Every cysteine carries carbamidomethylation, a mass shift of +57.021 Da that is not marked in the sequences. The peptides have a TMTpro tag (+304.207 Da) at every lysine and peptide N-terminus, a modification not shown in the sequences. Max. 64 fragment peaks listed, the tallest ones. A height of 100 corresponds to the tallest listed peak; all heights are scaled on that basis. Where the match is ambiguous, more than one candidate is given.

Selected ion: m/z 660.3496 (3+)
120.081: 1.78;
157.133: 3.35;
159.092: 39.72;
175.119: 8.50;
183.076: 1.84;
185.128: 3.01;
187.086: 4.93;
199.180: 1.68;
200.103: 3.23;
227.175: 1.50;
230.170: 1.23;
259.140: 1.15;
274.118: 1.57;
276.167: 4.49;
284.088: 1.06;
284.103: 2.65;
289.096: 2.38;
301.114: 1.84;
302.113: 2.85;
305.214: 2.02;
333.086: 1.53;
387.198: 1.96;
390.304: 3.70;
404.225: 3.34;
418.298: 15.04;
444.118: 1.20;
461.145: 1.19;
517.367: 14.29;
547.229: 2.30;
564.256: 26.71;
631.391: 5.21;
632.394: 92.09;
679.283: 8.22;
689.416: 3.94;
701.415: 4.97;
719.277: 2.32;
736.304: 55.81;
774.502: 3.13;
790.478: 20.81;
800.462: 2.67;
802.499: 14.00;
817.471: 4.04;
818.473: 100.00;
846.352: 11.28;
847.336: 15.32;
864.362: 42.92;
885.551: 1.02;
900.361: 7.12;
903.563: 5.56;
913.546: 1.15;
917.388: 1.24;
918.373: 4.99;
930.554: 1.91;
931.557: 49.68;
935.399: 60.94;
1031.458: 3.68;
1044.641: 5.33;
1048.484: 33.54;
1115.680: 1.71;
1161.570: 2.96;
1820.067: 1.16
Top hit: LVDWLLAQGDCQTR
Match confidence: firm, 99%
Molecular formula: C80[13C]7H140N22[15N]2O26S
Theoretical neutral mass: 1978.0267 Da
Precursor mass error: +0.1 ppm
Intensity explained: 92%
Bonds covered: 13 of 13
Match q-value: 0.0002
Neutral mass: 1978.027 Da
Order not fixed by the main ion series: none
Interpreted peaks:
120.081: 1.78 ?;
157.133: 3.35 internal LA-CO;
159.092: 39.72 imm. W;
175.119: 8.50 y1;
183.076: 1.84 ?;
185.128: 3.01 internal LA;
187.086: 4.93 ?;
199.180: 1.68 internal LL-CO;
200.103: 3.23 internal AQ;
227.175: 1.50 internal LL;
230.170: 1.23 ?;
259.140: 1.15 y2-NH3;
274.118: 1.57 y4-NH3^2;
276.167: 4.49 y2;
284.088: 1.06 ?;
284.103: 2.65 ?;
289.096: 2.38 internal CQ;
301.114: 1.84 internal QGD;
302.113: 2.85 internal DW;
305.214: 2.02 intact tag;
333.086: 1.53 internal GDC;
387.198: 1.96 y3-NH3;
390.304: 3.70 a1;
404.225: 3.34 y3;
418.298: 15.04 b1;
444.118: 1.20 ?;
461.145: 1.19 internal QGDC;
517.367: 14.29 b2;
547.229: 2.30 y4-NH3;
564.256: 26.71 y4;
631.391: 5.21 ?;
632.394: 92.09 b3;
679.283: 8.22 y5;
689.416: 3.94 ?;
701.415: 4.97 ?;
719.277: 2.32 y6-NH3;
736.304: 55.81 y6;
774.502: 3.13 ?;
790.478: 20.81 a4;
800.462: 2.67 b4-H2O;
802.499: 14.00 ?;
817.471: 4.04 ?;
818.473: 100.00 b4;
846.352: 11.28 y7-H2O;
847.336: 15.32 y7-NH3;
864.362: 42.92 y7;
885.551: 1.02 ?;
900.361: 7.12 ?;
903.563: 5.56 a5;
913.546: 1.15 b5-H2O;
917.388: 1.24 y8-H2O;
918.373: 4.99 y8-NH3;
930.554: 1.91 ?;
931.557: 49.68 b5;
935.399: 60.94 y8;
1031.458: 3.68 y9-NH3;
1044.641: 5.33 b6;
1048.484: 33.54 y9;
1115.680: 1.71 b7;
1161.570: 2.96 y10;
1820.067: 1.16 ?

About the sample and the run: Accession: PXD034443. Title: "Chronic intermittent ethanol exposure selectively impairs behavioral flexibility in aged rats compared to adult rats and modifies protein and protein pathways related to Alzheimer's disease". Sample origin: Rattus norvegicus. The sample: material: hippocampus; time: young adult (8 weeks old at start); tmt mix: ethanol gavage and water gavage rats; fraction: 16. Cleaved with trypsin. Measurements were performed with Q Exactive HF as the instrument.